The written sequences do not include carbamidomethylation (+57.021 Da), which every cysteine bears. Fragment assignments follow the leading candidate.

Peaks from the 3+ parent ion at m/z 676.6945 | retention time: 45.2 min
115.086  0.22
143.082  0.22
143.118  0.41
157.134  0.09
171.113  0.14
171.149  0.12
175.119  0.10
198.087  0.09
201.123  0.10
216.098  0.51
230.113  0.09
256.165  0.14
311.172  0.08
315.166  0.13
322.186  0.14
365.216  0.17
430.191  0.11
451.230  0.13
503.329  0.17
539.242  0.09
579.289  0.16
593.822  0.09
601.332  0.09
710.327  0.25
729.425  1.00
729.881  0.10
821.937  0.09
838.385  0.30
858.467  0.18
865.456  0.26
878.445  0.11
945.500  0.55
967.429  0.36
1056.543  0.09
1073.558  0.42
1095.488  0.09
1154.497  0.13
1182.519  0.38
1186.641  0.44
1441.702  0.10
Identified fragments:
| m/z | ion |
|---|---|
| 503.329 | y(4) |
| 729.425 | y(6) +PE |
| 365.216 | y(6)++ |
| 858.467 | y(7) +E |
| 945.500 | y(8) +S |
| 1073.558 | y(9) +Q |
| 1186.641 | y(10) +L |
| 593.822 | y(10)++ |
| 729.881 | y(12)++ +DR[+0.9840] |
| 143.082 | b(2) +AA |
| 256.165 | b(3) +I |
| 878.445 | y(15)-NH3++ |
| 115.086 | a(2) |
| 198.087 | internal-SQ-H2O |
| 201.123 | internal-IS |
| 216.098 | internal-SQ |
| 315.166 | internal-SQV |
| 430.191 | internal-SQVD |
Shortlist:
1. AAISQVDR[+0.9840]LQSEPESIRK: 0.95
Modified residues: citrullination on R8; Calculated monoisotopic mass: 2027.0647 Da; Share of listed intensity explained: 56%; Cleavages seen: 9 of 17; Source protein: Clathrin light chain A (CLTA, P09496); Organism: Homo sapiens; Residues whose order the peaks leave open: S4-V6, D7-R8, P13-E14, S15-K18

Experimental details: Taxonomy: Homo sapiens. Recorded for this sample: clinical group: histologically normal; time: adult; material: retina; extract: basic reversed-phase peptide fractionation; method: basic reversed-phase fractionation, LTQ Orbitrap Elite; fraction: 23. Fragmentation type: HCD.